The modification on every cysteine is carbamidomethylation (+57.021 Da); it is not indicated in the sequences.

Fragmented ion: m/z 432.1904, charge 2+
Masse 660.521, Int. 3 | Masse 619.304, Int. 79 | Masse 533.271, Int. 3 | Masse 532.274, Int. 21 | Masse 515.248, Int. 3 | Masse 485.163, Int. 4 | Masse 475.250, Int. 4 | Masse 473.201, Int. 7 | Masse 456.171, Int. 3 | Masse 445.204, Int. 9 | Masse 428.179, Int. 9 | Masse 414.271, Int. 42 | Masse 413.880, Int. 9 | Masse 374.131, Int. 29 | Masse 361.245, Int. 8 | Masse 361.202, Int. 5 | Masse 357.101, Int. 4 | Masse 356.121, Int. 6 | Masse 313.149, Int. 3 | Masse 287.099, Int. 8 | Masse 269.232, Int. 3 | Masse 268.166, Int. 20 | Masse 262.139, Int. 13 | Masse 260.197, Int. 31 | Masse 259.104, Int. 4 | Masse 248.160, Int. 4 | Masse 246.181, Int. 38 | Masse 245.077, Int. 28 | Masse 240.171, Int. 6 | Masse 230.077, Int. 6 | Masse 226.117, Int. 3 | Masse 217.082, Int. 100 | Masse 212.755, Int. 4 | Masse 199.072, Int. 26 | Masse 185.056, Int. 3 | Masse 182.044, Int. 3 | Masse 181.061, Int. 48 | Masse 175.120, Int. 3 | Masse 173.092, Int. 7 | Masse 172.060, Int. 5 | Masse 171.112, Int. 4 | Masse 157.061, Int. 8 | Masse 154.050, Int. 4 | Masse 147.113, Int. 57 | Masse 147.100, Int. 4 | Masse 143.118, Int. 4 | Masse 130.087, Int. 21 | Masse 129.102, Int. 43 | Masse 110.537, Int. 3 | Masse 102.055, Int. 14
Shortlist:
* DESGNDVK, 99%
Modified residues: none | Backbone bonds with an ion: 5 of 7 | Residues the ladder does not order: D1-E2, N5-D6
Ions assigned:
147.113	y1
246.181	y2
475.250	y4
532.274	y5
619.304	y6
245.077	b2
129.102	y1-H2O
130.087	y1-NH3
515.248	y5-NH3
485.163	b5-H2O
217.082	a2
230.077	int ND
259.104	int SGN
287.099	int GND
374.131	int SGND
102.055	imm E

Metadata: Enzyme: trypsin. Spectra from Q Exactive, fragmentation method HCD.